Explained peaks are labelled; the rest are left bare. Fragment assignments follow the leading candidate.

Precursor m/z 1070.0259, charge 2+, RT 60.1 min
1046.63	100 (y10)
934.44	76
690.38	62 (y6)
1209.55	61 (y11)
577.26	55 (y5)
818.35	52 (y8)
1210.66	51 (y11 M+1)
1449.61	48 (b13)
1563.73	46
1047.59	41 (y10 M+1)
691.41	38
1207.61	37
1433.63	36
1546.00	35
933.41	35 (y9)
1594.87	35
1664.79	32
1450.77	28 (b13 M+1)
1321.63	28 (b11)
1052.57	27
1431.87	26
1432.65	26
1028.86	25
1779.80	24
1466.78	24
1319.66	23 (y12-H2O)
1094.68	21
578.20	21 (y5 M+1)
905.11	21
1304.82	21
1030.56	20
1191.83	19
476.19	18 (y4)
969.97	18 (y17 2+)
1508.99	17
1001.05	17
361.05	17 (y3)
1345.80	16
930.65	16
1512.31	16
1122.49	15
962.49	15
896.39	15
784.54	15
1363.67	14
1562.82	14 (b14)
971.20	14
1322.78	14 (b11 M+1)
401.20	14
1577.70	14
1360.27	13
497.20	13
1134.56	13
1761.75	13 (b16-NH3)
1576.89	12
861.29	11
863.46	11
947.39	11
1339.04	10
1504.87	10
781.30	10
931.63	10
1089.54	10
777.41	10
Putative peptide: TVLTMQQQYLDGAITN[+0.9840]GER
Confidence: 95%
Alternative assignments: none close
Modifications: deamidation on N16 | Calculated mass: 2138.0314 Da | Precursor mass error: +2.7 ppm | Bonds covered: 9 of 18 | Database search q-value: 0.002 | Protein match: DNA-directed RNA polymerase subunit beta' (rpoC, A0A7W8E2M8) | Protein positions: 670-688 | Neutral mass: 2138.037 Da | Residues whose order the peaks leave open: T1-V2, L3-Q8, G12-A13, G17-R19

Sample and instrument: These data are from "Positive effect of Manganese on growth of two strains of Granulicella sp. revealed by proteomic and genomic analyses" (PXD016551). Origin (species): Granulicella sp. Recorded for this sample: strain: WH15; genome: CP042596; material: cells (cytosolic protein extract); time: day 4 of growth; medium: PSYL5 medium. Protein digestion was performed with trypsin. Run on LTQ Orbitrap Velos, fragmented with CID. Fragment masses are of low resolution, good to about 0.5 m/z.